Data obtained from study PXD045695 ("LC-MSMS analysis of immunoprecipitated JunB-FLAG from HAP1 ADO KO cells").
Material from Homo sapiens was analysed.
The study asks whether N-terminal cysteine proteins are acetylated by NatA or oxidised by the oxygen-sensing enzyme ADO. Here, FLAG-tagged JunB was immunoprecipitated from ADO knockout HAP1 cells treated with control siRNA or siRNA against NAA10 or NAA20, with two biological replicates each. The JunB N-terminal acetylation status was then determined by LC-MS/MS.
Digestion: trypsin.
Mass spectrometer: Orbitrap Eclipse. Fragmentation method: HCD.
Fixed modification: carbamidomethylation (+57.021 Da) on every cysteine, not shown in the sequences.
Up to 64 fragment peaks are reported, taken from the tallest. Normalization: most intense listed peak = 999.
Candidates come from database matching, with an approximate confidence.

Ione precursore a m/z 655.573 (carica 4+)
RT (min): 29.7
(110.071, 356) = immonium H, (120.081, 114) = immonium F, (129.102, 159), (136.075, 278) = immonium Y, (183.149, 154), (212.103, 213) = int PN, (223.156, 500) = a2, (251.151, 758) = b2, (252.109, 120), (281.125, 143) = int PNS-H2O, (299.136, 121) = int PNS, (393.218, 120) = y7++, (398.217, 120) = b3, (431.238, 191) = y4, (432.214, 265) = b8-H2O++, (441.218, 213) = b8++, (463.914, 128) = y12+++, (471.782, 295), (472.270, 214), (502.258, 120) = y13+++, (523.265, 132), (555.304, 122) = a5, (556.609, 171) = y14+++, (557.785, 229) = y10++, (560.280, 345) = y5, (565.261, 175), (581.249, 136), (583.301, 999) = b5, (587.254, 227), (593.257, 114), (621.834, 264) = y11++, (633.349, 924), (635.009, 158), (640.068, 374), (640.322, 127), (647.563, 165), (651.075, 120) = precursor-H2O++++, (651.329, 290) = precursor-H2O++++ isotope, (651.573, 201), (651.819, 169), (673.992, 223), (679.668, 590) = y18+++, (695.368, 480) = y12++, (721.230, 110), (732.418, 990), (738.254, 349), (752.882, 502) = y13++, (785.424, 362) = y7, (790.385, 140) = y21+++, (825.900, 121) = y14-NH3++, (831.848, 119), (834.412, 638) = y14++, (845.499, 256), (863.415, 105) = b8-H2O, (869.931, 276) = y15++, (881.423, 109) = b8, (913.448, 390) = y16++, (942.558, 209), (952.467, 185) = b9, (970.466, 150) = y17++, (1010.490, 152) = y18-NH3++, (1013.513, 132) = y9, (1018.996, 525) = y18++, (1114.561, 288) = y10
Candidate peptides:
1) HLFGQPNSAYDFKTNNPKEAGQR, probability 0.99
Calculated mass: 2618.2626 Da | Share of listed intensity explained: 65% | Bond coverage: 15 of 22 | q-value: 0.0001 | Source protein: Structural maintenance of chromosomes protein 2 (SMC2, O95347) | Location: 946-968 | Protein's organism: Homo sapiens | Precursor neutral mass: 2618.263 Da | Order taken from the database: H1-L2, G4-Q5, P17-K18, A20-R23